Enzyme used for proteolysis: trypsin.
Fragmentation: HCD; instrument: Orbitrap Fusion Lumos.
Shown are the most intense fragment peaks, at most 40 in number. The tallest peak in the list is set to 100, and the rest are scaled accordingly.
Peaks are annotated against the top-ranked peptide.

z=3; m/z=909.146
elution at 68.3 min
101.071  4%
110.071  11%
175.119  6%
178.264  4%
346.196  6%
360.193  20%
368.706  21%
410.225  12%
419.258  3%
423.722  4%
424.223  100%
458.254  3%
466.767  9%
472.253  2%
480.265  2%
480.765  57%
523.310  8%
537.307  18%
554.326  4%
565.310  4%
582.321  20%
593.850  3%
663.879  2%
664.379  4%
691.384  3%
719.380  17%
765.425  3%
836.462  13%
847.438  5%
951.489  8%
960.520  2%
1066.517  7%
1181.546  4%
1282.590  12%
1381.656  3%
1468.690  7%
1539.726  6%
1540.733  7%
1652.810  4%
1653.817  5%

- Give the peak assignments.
  y1 175.119
y4 565.310
y5 664.379
y6 765.425
y7 836.462
y8 951.489
y9 1066.517
y10 1181.546
y11 1282.590
y12 1381.656
y13 1468.690
y14 1539.726
y15 1652.810
b2 419.258
b3 582.321
b4 719.380
b4²⁺ 360.193
b5 847.438
b5²⁺ 424.223
b6 960.520
b6²⁺ 480.765
b7²⁺ 537.307
b8²⁺ 593.850
y7-NH3²⁺ 410.225
b6-NH3²⁺ 472.253
b10-H2O²⁺ 663.879
a3 554.326
a4 691.384
immonium Q 101.071
immonium H 110.071
y14 13C 1540.733
y15 13C 1653.817

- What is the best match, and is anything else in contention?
  [+304.2071]-GGYHQLIIASVTDDDATVYQVR - 0.99

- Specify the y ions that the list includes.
  y1, y4, y5, y6, y7, y8, y9, y10, y11, y12, y13, y14 and y15.

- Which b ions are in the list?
  b2, b3, b4, b5, b6, b7 and b8.

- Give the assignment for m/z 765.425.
  The m/z 765.425 peak is y6, meaning the last 6 residues (TVYQVR), charge 1+.

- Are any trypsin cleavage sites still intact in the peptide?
  Zero missed sites.